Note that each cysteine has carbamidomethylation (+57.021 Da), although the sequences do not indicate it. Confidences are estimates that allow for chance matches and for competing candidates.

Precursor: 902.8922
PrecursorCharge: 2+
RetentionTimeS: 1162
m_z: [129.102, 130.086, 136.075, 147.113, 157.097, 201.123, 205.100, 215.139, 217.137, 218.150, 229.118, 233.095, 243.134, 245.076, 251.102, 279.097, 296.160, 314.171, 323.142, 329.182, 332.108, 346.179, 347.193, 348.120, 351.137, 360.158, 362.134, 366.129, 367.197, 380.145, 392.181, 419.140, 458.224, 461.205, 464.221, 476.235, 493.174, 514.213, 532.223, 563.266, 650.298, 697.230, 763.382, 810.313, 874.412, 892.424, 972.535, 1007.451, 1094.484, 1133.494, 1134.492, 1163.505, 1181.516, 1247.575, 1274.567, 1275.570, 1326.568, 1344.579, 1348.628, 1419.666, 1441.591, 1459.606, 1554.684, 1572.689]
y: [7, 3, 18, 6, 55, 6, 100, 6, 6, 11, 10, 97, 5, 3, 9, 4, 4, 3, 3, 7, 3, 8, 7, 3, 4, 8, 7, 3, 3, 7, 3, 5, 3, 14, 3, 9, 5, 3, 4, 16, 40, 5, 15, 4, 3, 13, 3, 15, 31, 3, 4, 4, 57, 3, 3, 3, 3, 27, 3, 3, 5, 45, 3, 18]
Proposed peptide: TMIDYSSDEISSEEAK
Estimated confidence: high
Next best: none
Formula: C74H117N17O33S
Monoisotopic mass: 1803.7720 Da
Observed mass: 1803.770 Da
Order taken from the database: T1-M2
Peak identities: 147.113 y1 +K, 218.150 y2 +A, 347.193 y3 +E, 476.235 y4 +E, 563.266 y5 +S, 650.298 y6 +S, 763.382 y7 +I, 892.424 y8 +E, 1007.451 y9 +D, 1094.484 y10 +S, 1181.516 y11 +S, 1344.579 y12 +Y, 1459.606 y13 +D, 1572.689 y14 +I, 233.095 b2 +TM, 346.179 b3 +I, 461.205 b4 +D, 129.102 y1-H2O, 130.086 y1-NH3, 201.123 y2-NH3, 329.182 y3-H2O, 458.224 y4-H2O, 874.412 y8-H2O, 1163.505 y11-H2O, 1326.568 y12-H2O, 1441.591 y13-H2O, 1554.684 y14-H2O, 205.100 a2, 215.139 internal EI-CO, 229.118 internal ID, 243.134 internal EI, 245.076 internal DE, 251.102 internal YS, 279.097 internal DY, 332.108 internal SDE, 348.120 internal DYS-H2O, 360.158 internal MID, 366.129 internal DYS, 392.181 internal IDY, 419.140 internal SSDE, 136.075 imm(Y)

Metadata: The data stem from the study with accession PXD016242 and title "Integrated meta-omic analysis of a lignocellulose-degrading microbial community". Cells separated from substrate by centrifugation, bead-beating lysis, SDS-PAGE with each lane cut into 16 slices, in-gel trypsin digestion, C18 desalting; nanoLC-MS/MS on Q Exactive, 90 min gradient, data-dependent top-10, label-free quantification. Experimental condition: organism: SEM1b microbial consortium (Ruminiclostridium thermocellum, Coprothermobacter proteolyticus, Methanothermobacter thermautotrophicus and others); material: cells from culture; medium: spruce cellulose medium; time: 13 h. The peptides result from digestion with trypsin. Fragmentation by HCD; spectra measured on Q Exactive.